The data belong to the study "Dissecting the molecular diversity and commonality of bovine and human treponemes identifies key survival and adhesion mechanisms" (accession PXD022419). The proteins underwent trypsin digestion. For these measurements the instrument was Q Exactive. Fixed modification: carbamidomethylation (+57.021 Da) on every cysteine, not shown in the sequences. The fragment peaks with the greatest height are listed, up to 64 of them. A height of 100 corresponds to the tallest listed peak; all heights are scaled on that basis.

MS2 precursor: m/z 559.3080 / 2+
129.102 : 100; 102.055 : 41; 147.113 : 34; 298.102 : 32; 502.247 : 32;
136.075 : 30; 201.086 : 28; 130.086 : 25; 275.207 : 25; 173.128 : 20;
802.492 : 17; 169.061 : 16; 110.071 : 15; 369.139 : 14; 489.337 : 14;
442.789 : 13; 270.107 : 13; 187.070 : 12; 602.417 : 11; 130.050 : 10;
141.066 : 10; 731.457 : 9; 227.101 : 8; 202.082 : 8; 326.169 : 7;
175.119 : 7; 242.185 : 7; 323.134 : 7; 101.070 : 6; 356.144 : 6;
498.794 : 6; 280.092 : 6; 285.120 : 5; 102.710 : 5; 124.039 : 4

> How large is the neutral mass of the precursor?
Take the m/z, subtract 1.00728, multiply what remains by 2, and you get 1116.601 Da.

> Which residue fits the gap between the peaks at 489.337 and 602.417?
A gap of 113.080 fits leucine or isoleucine (L/I), residue mass 113.084.

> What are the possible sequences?
EGEAELTLKK
How sure: very strong

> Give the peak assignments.
147.113: y1, 275.207: y2, 489.337: y4, 602.417: y5, 731.457: y6, 802.492: y7, 187.070: b2, 129.102: y1-H2O, 130.086: y1-NH3, 169.061: b2-H2O, 298.102: b3-H2O, 369.139: b4-H2O, 102.055: a1, 201.086: internal EA, 242.185: internal LK

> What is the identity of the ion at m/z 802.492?
m/z 802.492 is due to y7, that is, the last 7 residues (AELTLKK), charge 1+.

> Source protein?
Biotin carboxyl carrier protein of acetyl-CoA carboxylase (HMPREF9195_00469, A0AA87NVS8, Treponema medium), residues 56 to 65.

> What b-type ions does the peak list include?
b2.

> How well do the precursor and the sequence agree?
The calculated m/z comes out at 559.3086, for an error of -1.1 ppm.